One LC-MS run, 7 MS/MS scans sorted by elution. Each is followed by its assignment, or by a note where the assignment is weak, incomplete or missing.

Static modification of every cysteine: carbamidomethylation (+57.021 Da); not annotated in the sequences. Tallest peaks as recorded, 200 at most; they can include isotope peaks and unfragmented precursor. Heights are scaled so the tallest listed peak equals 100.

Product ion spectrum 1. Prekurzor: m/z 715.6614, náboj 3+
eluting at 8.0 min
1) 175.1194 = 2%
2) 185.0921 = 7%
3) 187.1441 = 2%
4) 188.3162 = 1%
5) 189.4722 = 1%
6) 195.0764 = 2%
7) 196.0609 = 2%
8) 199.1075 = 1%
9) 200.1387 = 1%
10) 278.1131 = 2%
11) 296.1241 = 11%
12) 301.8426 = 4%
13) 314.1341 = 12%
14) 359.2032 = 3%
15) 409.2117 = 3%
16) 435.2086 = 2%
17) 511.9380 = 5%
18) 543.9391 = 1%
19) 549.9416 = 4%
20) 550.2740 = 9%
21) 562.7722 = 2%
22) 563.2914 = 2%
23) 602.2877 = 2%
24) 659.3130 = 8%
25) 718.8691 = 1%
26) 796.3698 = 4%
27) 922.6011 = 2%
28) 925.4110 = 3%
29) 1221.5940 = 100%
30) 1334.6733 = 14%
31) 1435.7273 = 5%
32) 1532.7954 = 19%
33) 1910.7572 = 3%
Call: no confident match

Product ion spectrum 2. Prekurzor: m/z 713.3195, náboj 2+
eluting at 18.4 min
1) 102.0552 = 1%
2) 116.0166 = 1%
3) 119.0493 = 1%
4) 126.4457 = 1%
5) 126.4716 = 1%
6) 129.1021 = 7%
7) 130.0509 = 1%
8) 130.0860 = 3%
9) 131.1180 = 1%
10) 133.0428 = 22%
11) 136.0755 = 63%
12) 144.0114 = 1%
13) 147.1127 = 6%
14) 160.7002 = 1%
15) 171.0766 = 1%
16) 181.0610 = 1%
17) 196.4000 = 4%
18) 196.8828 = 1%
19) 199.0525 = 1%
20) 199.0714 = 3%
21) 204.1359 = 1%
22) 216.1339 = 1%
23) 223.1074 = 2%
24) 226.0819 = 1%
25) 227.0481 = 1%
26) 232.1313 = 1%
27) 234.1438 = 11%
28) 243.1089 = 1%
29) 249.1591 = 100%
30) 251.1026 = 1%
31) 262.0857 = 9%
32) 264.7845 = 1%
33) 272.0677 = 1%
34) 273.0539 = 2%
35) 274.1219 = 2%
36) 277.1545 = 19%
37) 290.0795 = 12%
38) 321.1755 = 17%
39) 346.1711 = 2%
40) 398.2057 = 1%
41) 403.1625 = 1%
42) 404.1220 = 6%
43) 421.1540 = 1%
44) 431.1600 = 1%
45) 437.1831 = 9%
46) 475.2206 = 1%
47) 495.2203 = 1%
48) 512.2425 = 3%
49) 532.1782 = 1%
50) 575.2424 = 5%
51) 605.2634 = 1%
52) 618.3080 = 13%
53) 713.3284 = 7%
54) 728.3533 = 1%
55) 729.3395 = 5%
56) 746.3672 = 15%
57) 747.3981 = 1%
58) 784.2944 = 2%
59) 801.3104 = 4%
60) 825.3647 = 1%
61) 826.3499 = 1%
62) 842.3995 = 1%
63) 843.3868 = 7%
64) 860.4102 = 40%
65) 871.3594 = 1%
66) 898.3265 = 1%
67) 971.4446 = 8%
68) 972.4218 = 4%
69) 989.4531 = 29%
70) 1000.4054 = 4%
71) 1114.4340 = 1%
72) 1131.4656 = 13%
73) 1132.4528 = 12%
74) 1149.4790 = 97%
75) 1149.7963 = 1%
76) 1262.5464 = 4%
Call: not identified

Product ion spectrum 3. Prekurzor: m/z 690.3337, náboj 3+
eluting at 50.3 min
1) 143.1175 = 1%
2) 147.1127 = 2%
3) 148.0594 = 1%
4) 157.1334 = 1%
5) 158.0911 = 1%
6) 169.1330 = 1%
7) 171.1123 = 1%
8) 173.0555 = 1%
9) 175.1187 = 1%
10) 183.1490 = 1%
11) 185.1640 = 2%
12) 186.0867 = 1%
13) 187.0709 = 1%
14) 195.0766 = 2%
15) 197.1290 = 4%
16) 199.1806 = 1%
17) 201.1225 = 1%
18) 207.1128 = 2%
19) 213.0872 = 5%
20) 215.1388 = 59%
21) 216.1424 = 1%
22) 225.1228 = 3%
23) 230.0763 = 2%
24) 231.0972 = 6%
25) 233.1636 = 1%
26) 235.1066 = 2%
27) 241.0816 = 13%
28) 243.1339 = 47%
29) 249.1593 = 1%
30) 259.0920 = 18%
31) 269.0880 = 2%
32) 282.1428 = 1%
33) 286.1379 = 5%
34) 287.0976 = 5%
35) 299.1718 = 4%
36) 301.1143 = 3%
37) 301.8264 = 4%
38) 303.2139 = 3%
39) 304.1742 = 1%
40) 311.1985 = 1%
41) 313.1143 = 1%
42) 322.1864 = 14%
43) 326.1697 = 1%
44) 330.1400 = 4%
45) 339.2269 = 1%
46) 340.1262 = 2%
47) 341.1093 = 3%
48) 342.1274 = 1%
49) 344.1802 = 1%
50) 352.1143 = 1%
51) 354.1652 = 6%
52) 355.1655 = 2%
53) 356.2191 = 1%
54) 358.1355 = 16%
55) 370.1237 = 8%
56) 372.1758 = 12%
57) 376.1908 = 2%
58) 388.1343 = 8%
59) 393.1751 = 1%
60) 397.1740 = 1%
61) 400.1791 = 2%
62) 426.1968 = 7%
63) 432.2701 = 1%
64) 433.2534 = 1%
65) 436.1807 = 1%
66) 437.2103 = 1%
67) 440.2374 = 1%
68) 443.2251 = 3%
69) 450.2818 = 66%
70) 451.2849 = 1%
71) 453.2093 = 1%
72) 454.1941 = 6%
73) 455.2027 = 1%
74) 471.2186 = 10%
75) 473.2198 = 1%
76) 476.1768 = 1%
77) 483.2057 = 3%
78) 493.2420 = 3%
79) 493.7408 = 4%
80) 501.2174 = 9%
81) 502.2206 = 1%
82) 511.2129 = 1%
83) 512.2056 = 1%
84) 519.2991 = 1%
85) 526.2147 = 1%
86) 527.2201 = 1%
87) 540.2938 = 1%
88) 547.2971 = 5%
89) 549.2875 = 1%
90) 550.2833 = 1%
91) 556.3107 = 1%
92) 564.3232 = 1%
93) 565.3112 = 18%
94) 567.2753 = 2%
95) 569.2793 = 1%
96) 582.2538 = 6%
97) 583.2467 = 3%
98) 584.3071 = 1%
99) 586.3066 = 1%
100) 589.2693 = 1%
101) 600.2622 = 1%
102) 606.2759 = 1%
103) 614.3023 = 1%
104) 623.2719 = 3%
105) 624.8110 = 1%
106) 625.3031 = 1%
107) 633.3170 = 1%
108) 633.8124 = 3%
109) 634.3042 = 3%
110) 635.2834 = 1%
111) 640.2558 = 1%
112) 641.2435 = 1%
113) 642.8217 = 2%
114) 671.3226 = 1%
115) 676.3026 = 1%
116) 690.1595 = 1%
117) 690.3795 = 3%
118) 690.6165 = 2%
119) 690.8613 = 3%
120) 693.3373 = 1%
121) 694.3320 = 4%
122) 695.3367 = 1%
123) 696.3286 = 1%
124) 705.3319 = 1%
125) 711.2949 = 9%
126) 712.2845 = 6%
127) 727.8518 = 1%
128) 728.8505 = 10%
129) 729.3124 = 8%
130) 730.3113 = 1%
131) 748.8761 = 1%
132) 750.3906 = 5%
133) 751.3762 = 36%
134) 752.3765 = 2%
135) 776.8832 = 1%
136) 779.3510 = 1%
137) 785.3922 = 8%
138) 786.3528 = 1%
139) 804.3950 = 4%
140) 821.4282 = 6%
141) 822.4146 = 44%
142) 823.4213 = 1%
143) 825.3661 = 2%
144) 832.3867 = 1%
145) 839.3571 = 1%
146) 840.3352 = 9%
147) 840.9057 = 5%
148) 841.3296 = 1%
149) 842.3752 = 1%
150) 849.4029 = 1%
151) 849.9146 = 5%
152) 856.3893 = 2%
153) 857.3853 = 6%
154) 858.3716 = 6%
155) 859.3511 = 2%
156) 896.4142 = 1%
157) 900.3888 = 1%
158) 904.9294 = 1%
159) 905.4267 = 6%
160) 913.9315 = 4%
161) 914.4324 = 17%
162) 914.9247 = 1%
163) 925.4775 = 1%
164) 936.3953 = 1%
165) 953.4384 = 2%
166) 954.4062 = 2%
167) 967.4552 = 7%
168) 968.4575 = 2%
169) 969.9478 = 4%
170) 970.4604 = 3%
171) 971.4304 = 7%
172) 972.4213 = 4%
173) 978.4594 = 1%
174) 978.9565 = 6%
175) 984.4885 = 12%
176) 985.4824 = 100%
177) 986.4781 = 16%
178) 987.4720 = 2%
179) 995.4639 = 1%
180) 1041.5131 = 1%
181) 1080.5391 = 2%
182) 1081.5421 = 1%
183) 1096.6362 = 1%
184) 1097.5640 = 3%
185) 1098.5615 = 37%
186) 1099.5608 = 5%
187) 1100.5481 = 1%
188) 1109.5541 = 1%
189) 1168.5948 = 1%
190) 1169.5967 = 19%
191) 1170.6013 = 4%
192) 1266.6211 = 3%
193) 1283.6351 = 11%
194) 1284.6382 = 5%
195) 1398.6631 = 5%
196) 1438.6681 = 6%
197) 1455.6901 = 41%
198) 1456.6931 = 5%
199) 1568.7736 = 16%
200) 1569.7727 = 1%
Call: none found
Seems to contain ions of: IEEELGDNAIYAGENFRK (3+), giving 147.1127 is y1, 243.1339 is b2, 303.2139 is y2, 372.1758 is b3, 450.2818 is y3, 501.2174 is b4, 564.3232 is y4, 614.3023 is b5, 671.3226 is b6, 750.3906 is y6, 786.3528 is b7, 821.4282 is y7, 900.3888 is b8, 971.4304 is b9, 984.4885 is y8

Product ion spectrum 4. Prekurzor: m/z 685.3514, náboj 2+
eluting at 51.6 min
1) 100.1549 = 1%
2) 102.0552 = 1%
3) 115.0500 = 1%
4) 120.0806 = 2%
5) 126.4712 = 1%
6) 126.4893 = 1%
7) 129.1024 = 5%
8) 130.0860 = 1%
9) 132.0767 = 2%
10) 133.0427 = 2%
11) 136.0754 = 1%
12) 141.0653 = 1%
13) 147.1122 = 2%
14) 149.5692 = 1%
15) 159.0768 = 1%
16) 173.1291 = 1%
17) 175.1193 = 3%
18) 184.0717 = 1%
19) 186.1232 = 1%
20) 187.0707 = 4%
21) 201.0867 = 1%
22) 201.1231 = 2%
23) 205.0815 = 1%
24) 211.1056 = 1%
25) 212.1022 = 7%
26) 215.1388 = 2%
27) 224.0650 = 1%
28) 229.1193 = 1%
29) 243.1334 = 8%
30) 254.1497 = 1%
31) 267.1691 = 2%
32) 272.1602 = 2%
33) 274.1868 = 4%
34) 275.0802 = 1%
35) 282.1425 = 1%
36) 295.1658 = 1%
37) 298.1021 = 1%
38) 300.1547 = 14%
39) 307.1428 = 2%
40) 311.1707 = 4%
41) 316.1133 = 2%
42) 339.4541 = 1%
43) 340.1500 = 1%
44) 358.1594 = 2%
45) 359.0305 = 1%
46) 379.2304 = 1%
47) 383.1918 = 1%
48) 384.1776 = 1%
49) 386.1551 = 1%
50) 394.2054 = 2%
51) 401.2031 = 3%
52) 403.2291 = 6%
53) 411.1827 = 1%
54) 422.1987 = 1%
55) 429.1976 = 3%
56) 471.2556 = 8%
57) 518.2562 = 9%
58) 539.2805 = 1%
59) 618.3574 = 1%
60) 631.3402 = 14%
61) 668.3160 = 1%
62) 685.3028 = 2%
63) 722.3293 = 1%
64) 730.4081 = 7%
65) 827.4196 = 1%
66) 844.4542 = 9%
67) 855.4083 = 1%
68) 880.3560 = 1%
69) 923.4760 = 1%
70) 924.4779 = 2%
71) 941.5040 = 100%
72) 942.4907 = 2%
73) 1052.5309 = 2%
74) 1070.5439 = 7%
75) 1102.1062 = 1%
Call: not identified

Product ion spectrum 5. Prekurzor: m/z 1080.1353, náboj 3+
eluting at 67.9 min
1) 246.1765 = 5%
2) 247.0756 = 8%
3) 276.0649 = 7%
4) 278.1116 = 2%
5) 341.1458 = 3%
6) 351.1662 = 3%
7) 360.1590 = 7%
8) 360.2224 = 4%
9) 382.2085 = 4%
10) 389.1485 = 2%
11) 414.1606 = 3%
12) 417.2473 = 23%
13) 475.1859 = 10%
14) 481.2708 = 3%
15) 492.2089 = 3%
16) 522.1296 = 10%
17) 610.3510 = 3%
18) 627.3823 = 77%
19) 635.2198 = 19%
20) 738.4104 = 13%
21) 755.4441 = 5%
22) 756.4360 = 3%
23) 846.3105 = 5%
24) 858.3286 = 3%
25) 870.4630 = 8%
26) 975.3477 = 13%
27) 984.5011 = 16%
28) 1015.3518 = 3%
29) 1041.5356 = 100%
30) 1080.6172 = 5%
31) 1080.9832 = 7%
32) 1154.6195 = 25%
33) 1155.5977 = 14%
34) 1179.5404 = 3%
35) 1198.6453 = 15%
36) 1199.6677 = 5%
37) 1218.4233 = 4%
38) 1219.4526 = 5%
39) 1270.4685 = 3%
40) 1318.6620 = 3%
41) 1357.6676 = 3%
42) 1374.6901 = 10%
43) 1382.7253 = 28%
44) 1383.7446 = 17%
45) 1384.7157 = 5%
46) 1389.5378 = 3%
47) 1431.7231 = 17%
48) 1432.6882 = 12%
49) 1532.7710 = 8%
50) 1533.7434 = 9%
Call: none found

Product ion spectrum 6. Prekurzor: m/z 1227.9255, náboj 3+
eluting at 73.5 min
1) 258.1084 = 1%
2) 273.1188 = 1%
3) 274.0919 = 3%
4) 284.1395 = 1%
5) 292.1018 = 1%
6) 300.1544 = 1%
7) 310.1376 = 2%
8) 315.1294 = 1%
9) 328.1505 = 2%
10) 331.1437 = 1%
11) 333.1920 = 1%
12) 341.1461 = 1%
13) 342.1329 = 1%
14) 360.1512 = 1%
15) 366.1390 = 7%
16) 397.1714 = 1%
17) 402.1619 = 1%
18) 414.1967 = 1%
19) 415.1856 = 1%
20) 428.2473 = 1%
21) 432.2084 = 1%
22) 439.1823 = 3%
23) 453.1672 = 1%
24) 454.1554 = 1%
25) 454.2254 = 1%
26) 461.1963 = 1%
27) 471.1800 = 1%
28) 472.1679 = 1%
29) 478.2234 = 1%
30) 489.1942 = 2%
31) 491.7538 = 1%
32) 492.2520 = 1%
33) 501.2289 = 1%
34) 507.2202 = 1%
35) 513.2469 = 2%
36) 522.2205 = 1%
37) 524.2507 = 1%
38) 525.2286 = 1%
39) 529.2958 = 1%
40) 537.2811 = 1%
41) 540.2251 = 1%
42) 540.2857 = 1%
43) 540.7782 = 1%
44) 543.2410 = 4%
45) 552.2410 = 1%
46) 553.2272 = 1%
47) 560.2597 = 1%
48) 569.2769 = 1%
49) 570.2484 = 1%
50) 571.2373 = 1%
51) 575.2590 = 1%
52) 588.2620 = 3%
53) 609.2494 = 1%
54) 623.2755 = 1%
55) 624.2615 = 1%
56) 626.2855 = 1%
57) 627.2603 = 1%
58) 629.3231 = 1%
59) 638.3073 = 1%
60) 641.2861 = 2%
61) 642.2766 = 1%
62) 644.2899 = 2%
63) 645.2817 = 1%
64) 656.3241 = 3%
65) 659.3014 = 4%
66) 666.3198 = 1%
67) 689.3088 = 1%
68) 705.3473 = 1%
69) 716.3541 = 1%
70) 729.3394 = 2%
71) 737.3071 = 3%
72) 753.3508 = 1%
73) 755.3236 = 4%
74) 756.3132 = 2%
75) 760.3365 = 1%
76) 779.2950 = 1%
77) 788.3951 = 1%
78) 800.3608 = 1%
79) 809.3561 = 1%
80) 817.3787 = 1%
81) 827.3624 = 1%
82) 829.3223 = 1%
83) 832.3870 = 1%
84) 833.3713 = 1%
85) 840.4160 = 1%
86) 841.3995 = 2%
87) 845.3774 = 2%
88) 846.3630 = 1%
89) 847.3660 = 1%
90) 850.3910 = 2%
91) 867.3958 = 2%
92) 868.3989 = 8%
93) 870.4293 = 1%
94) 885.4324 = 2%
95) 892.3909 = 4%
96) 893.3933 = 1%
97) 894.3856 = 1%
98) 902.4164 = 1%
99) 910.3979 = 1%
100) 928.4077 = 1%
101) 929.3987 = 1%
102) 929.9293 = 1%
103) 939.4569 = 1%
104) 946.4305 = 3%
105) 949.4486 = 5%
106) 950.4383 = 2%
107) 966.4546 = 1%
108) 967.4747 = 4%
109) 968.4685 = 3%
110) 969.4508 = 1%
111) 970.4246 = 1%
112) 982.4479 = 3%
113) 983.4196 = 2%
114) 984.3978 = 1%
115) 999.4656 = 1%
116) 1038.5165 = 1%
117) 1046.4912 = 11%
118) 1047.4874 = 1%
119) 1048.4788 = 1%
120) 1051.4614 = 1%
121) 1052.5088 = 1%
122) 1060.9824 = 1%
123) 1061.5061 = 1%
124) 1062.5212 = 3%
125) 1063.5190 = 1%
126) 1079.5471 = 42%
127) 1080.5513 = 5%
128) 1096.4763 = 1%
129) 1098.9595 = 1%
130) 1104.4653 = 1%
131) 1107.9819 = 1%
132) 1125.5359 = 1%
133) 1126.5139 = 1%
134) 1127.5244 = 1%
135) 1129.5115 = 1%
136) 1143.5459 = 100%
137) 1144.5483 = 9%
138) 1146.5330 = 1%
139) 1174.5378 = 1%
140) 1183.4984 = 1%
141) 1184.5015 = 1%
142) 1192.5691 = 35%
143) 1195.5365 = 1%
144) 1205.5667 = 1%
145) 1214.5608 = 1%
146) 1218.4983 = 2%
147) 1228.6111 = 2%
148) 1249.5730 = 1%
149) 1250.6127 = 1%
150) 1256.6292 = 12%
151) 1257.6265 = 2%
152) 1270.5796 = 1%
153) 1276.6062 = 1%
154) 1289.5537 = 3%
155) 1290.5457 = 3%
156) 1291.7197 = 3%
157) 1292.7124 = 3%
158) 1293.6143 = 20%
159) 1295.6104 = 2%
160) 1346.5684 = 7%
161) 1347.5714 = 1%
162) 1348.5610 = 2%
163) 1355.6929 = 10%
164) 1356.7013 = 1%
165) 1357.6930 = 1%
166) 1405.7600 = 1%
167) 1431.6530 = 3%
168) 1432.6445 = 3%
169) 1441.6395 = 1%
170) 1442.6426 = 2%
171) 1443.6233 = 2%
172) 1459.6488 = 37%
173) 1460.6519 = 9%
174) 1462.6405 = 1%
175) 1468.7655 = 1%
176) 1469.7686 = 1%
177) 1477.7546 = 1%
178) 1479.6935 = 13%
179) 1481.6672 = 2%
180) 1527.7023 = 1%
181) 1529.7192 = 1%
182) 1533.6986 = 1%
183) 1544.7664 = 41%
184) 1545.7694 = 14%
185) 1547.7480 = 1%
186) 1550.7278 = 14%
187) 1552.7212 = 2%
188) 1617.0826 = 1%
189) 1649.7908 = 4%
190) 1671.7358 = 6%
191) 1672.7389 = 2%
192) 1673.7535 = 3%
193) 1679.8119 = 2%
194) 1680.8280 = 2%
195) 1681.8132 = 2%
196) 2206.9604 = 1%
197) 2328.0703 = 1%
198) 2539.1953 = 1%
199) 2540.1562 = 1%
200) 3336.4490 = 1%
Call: no peptide assigned

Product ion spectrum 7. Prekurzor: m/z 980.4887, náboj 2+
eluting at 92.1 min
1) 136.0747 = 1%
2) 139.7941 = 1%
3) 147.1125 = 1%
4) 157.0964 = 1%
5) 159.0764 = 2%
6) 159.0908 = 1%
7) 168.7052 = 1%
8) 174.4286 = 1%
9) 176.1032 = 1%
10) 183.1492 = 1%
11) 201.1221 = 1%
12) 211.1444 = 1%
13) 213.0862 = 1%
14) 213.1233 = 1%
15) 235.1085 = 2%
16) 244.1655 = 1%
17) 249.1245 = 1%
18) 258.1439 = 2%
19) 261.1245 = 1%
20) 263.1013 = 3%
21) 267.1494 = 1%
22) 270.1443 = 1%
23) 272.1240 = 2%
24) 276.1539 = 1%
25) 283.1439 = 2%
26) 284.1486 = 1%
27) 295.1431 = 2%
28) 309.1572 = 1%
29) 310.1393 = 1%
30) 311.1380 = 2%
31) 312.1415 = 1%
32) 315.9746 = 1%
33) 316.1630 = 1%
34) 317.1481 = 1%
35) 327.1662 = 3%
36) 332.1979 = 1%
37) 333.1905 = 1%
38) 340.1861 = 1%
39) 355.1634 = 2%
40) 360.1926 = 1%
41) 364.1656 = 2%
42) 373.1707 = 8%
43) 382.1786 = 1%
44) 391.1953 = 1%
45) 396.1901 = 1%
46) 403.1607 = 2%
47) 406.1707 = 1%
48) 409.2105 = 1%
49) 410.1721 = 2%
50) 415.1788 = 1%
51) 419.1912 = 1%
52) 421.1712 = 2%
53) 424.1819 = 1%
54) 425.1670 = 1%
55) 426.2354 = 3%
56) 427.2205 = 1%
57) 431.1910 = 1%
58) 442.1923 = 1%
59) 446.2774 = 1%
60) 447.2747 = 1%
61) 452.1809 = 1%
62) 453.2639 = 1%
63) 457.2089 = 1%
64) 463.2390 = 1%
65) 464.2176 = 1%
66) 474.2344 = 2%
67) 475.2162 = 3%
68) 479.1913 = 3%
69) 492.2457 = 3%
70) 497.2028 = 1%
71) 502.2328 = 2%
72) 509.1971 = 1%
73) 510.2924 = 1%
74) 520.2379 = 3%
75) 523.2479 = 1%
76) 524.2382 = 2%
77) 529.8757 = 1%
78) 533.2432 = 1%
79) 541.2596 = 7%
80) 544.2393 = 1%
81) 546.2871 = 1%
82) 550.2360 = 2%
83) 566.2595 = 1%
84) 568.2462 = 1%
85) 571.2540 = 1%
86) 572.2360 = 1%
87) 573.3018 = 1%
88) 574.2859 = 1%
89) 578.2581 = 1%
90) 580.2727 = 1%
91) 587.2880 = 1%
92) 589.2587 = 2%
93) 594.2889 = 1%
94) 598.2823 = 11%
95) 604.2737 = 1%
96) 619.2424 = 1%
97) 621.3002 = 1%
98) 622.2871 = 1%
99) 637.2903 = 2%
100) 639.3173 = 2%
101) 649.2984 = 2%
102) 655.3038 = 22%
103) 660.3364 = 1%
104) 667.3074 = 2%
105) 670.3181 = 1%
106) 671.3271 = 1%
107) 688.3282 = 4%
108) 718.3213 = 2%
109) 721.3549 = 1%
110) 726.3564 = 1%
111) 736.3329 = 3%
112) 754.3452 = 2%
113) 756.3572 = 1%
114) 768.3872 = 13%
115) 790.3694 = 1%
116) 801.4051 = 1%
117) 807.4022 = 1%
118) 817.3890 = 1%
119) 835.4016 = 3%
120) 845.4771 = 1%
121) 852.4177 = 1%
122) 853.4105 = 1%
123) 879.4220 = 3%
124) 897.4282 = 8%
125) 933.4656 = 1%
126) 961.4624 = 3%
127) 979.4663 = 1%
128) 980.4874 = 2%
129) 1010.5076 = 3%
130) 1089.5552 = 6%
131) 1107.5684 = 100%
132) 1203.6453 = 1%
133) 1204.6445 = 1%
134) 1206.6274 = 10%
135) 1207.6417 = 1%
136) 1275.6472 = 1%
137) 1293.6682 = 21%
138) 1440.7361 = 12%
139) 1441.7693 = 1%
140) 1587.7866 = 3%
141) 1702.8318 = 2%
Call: not identified

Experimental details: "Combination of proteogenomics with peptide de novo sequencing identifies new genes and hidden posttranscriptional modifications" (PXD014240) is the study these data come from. This one is from Sordaria macrospora. Sample details: strain: R19027 (wild type); genotype: wild type; genome: PRJNA391581; material: mycelium; time: 7 days; medium: BMM liquid medium; method: trypsin digestion, pH 8. Protease: trypsin.